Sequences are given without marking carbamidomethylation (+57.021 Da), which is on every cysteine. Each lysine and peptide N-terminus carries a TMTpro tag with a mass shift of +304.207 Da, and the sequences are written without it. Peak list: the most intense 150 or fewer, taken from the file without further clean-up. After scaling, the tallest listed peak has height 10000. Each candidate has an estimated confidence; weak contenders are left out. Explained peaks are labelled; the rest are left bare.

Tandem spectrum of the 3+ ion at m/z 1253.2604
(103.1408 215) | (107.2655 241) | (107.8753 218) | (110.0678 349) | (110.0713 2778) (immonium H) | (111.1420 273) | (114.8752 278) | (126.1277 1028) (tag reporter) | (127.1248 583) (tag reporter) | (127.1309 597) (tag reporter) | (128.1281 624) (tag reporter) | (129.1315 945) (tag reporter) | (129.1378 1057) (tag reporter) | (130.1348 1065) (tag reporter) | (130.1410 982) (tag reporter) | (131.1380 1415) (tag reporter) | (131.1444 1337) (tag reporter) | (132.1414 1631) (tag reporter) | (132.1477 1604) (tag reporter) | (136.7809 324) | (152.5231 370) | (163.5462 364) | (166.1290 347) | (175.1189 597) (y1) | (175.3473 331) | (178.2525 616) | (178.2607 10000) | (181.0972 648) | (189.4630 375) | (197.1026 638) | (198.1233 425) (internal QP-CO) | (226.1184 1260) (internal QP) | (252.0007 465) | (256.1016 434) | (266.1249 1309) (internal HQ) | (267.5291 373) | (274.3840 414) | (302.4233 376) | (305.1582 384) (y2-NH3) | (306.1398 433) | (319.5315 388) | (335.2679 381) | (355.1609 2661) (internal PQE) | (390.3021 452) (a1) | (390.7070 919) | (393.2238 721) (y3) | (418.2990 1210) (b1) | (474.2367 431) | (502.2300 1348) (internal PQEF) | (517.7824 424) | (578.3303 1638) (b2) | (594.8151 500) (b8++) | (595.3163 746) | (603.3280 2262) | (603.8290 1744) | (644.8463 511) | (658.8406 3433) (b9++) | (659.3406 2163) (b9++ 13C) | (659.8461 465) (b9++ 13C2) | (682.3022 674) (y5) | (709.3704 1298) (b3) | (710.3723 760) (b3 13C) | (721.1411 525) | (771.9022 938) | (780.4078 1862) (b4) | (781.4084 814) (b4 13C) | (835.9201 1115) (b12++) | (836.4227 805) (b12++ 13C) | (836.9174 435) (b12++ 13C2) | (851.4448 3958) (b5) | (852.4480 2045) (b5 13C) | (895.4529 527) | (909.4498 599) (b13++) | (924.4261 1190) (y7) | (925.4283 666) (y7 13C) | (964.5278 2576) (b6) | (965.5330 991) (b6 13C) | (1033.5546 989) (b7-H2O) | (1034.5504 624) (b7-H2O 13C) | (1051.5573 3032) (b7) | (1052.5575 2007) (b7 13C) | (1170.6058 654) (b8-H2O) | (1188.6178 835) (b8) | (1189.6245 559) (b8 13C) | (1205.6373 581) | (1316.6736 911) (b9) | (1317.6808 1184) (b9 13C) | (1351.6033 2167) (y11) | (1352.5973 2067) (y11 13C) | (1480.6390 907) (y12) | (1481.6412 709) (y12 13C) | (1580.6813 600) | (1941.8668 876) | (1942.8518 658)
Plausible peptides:
1) LCMAALSHQPQEFPTYVEPTNDEICEAFR (confident, 99%)
PTMs: only the fixed ones; Chemical formula: C158[13C]7H250N40[15N]2O52S3; Theoretical neutral mass: 3756.7547 Da; Bond coverage: 17 of 28; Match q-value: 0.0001; Species: Mus musculus

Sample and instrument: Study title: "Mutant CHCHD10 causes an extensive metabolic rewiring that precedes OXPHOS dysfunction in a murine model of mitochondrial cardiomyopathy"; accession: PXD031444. Species of origin: Mus musculus. Sample details: material: heart. Enzyme used for proteolysis: trypsin. Note that the data were acquired on Orbitrap Fusion Lumos with HCD fragmentation.